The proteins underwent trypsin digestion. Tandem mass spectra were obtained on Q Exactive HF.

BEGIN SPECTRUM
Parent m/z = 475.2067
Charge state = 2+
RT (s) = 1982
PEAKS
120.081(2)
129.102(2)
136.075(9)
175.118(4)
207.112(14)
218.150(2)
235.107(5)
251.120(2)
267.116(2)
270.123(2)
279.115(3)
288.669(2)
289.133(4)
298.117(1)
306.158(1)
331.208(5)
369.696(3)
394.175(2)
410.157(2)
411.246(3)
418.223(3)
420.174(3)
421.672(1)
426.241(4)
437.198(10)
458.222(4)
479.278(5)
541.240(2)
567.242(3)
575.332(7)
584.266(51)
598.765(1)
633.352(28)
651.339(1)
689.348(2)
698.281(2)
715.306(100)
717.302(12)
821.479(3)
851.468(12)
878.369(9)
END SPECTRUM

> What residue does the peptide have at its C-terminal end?
Arginine (R)

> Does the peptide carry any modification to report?
No, there is none to report.

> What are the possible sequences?
  AYMFMMR: 99%

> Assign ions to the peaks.
715.31 (y5); 584.27 (y4); 207.11 (a2); 437.20 (y3); 878.37 (y6); 136.08 (imm(Y)); 235.11 (b2); 289.13 (y2-NH3); 175.12 (y1); 420.17 (y3-NH3); 567.24 (y4-NH3); 279.12 (MF internal); 120.08 (imm(F)); 410.16 (MFM internal); 251.12 (MF-CO internal); 698.28 (y5-NH3); 306.16 (y2)

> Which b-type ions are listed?
b2.

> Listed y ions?
y1, y2, y3, y4, y5 and y6.

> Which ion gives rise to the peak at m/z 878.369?
It is y6 at m/z 878.369: the last 6 residues (YMFMMR), charge 1+.